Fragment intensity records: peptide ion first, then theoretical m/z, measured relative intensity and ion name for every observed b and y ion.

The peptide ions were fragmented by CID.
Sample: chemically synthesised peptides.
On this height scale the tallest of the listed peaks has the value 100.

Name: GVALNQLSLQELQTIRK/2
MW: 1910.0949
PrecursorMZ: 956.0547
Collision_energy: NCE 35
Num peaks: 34
303.214 7 y(2)
341.218 2 b(4)
416.298 6 y(3)
455.261 2 b(5)
508.298 1 y(8)(2+)
517.346 28 y(4)
564.840 1 y(9)(2+)
583.320 5 b(6)
608.356 2 y(10)(2+)
645.404 25 y(5)
664.898 2 y(11)(2+)
696.404 8 b(7)
728.928 8 y(12)(2+)
758.488 32 y(6)
783.436 5 b(8)
785.949 16 y(13)(2+)
887.531 38 y(7)
896.520 7 b(9)
927.544 1 y(16)(2+)
1015.589 43 y(8)
1024.579 5 b(10)
1128.674 30 y(9)
1153.621 8 b(11)
1215.706 100 y(10)
1266.705 7 b(12)
1328.790 46 y(11)
1394.764 7 b(13)
1456.848 17 y(12)
1495.812 2 b(14)
1570.891 23 y(13)
1608.896 4 b(15)
1683.975 1 y(14)
1755.012 1 y(15)
1764.997 1 b(16)

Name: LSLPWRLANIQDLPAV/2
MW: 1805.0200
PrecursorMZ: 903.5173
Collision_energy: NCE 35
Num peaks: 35
286.176 24 y(3)
314.207 1 b(3)
399.260 5 y(4)
411.260 1 b(4)
469.285 1 b(8)(2+)
514.287 2 y(5)
526.306 1 b(9)(2+)
597.340 1 b(5)
605.351 1 y(11)(2+)
642.346 16 y(6)
646.877 2 b(11)(2+)
698.391 1 y(12)(2+)
704.391 14 b(12)(2+)
746.917 32 y(13)(2+)
753.441 6 b(6)
755.430 5 y(7)
760.933 14 b(13)(2+)
803.459 8 y(14)(2+)
809.459 7 b(14)(2+)
844.978 24 b(15)(2+)
866.525 6 b(7)
869.473 6 y(8)
937.562 19 b(8)
940.510 1 y(9)
1051.605 11 b(9)
1053.594 2 y(10)
1164.689 45 b(10)
1209.695 2 y(11)
1292.747 13 b(11)
1395.774 1 y(12)
1407.774 12 b(12)
1492.827 2 y(13)
1520.858 100 b(13)
1605.911 1 y(14)
1692.943 1 y(15)

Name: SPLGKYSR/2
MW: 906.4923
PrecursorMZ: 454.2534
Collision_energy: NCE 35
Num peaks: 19
175.119 3 y(1)
185.092 9 b(2)
242.150 1 b(5)(2+)
262.151 4 y(2)
277.158 3 y(4)(2+)
298.176 11 b(3)
305.669 4 y(5)(2+)
355.198 6 b(4)
362.211 31 y(6)(2+)
367.198 1 b(7)(2+)
410.737 56 y(7)(2+)
425.214 28 y(3)
483.293 5 b(5)
553.309 15 y(4)
610.331 100 y(5)
646.356 2 b(6)
723.415 29 y(6)
733.388 2 b(7)
820.468 1 y(7)

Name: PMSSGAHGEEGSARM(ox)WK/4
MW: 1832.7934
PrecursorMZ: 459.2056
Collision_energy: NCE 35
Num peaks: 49
147.113 1 y(1)
167.100 1 y(2)(2+)
212.781 1 y(4)(3+)
229.101 5 b(2)
284.478 1 y(7)(3+)
316.133 1 b(3)
318.668 1 y(4)(2+)
333.192 1 y(2)
334.645 5 b(7)(2+)
354.187 1 y(5)(2+)
363.155 1 b(8)(2+)
389.513 1 y(10)(3+)
403.165 1 b(4)
426.213 6 y(7)(2+)
427.677 2 b(9)(2+)
435.200 10 y(11)(3+)
452.198 2 b(14)(3+)
477.886 5 y(13)(3+)
480.228 1 y(3)
490.735 3 y(8)(2+)
492.198 2 b(10)(2+)
501.210 4 b(15)(3+)
506.897 9 y(14)(3+)
520.709 1 b(11)(2+)
531.223 2 b(6)
535.907 100 y(15)(3+)
555.256 2 y(9)(2+)
563.237 4 b(16)(3+)
564.225 1 b(12)(2+)
579.587 48 y(16)(3+)
583.767 24 y(10)(2+)
599.743 1 b(13)(2+)
652.296 6 y(11)(2+)
668.282 1 b(7)
677.794 1 b(14)(2+)
687.815 1 y(12)(2+)
707.366 1 y(5)
716.325 2 y(13)(2+)
725.304 1 b(8)
751.312 1 b(15)(2+)
759.841 2 y(14)(2+)
794.398 1 y(6)
803.357 4 y(15)(2+)
851.419 1 y(7)
868.878 1 y(16)(2+)
980.462 1 y(8)
1040.410 1 b(11)
1109.504 1 y(9)
1166.526 1 y(10)